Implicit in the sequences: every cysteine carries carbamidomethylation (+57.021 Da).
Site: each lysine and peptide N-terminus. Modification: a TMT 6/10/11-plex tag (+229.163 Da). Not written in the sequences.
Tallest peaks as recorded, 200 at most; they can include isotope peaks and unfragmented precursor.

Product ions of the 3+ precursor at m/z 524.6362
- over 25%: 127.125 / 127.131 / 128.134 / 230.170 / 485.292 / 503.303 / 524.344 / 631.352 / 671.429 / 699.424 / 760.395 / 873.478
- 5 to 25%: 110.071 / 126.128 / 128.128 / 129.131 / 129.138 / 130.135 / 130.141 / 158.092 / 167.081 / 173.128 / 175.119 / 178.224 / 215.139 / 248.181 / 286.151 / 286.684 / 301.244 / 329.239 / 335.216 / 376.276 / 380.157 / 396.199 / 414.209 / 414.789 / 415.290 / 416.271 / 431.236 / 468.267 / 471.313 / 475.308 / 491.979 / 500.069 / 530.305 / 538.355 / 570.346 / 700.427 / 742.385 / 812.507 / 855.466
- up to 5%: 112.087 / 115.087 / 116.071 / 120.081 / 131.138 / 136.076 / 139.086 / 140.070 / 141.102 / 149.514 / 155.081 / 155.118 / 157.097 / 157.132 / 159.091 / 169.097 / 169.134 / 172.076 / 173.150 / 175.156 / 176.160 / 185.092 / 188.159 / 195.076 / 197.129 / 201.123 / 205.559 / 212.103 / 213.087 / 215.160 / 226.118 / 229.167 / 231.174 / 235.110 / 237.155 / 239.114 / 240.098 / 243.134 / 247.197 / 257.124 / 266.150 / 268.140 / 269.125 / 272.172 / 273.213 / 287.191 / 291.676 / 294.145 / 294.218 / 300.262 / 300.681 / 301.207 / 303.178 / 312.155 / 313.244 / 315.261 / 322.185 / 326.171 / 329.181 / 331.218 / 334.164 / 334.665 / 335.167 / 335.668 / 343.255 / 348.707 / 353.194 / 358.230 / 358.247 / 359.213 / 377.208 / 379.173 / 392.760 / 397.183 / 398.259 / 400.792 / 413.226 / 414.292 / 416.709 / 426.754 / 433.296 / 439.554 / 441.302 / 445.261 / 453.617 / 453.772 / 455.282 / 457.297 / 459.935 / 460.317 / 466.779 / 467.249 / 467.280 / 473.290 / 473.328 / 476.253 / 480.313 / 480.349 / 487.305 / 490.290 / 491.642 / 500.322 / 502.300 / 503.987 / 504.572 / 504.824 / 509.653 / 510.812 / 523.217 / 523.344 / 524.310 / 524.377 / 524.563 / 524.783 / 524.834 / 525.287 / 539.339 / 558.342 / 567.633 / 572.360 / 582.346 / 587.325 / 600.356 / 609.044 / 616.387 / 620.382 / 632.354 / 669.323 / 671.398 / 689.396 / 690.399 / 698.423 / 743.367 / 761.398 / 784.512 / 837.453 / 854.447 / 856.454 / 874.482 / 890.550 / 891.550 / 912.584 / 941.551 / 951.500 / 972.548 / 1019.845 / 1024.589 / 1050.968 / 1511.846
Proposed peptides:
1) VSSPVLETVQQR: 99%
Formula: C65[13C]4H119N18[15N]O22
Share of listed intensity explained: 67%
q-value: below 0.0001
From protein: Serine/arginine repetitive matrix protein 2 (Srrm2, Q8BTI8)
Protein positions: 1358-1369
Organism: Mus musculus
Observed mass: 1570.887 Da
Order taken from the database: none
Peak annotations: 503.30 b3 | 699.42 b5 | 230.17 whole tag | 760.40 y6 | 631.35 y5 | 485.29 b3-H2O | 127.13 tag reporter | 873.48 y7 | 128.13 tag reporter | 671.43 a5 | 127.13 tag reporter | 130.14 tag reporter | 129.13 tag reporter | 128.13 tag reporter | 530.31 y4 | 126.13 tag reporter | 129.14 tag reporter | 431.24 y3 | 175.12 y1 | 416.27 b2 | 130.14 tag reporter | 742.39 y6-H2O | 812.51 b6 | 329.24 b1 | 475.31 a3 | 414.21 y3-NH3 | 301.24 a1 | 286.15 y2-NH3 | 855.47 y7-H2O | 158.09 y1-NH3 | 215.14 int LE-CO | 167.08 int SP-H2O | 173.13 int TV-CO | 700.43 b5 iso1 | 303.18 y2 | 243.13 int LE | 169.13 int PV-CO | 231.17 whole tag iso1 | 582.35 b4-H2O | 600.36 b4 | 413.23 y3-H2O | 761.40 y6 iso1 | 632.35 y5 iso1 | 972.55 y8 | 201.12 int TV | 941.55 b7 | 743.37 y6-NH3 | 398.26 b2-H2O | 185.09 int SP | 1024.59 b8-H2O | 112.09 R-NH3 immonium | 329.18 int TVQ | 572.36 a4 | 874.48 y7 iso1 | 197.13 int PV | 784.51 a6 | 131.14 tag reporter | 257.12 int QQ | 856.45 y7-NH3 | 157.10 int SP-CO

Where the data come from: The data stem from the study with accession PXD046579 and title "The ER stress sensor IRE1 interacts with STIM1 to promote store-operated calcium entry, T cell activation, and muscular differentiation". Sampled organism(s): Mus musculus. Recorded for this sample: strain: mouse embryonic fibroblasts; material: cells; medium: 25 mM glucose medium; extract: Fe-NTA phosphopeptide enrichment; mixed genotypes: IRE1 knockout and IRE1 knockout with IRE1-HA re-expression. The enzyme used for digestion was trypsin. MS2 spectra: HCD, acquired on Orbitrap Fusion Lumos.